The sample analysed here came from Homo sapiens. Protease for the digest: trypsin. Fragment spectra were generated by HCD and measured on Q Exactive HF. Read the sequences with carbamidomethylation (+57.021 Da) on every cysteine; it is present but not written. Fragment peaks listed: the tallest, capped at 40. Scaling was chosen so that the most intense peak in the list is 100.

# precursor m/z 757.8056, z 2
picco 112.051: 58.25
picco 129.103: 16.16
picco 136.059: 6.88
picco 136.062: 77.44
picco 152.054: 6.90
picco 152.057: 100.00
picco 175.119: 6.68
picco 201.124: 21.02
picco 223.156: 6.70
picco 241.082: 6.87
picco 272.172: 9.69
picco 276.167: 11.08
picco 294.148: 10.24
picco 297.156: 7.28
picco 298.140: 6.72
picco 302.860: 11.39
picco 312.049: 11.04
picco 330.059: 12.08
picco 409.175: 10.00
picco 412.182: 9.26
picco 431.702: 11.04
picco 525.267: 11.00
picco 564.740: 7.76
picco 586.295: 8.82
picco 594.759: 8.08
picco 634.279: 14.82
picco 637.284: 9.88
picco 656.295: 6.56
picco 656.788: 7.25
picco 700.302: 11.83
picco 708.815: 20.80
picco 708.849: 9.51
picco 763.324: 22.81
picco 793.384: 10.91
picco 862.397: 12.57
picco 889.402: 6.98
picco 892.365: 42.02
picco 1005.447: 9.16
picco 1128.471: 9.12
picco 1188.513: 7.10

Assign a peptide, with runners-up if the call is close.
DIS[Phospho]NLEENDETR 0.99

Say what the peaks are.
175.12 y1 +R
276.17 y2 +T
634.28 y5 +NDE
763.32 y6 +E
892.37 y7 +E
1005.45 y8 +L
1188.51 y10-H3PO4
594.76 y10-H3PO4++
298.14 b3-H3PO4
412.18 b4-H3PO4
525.27 b5-H3PO4
201.12 a2
708.82 precursor-H3PO4++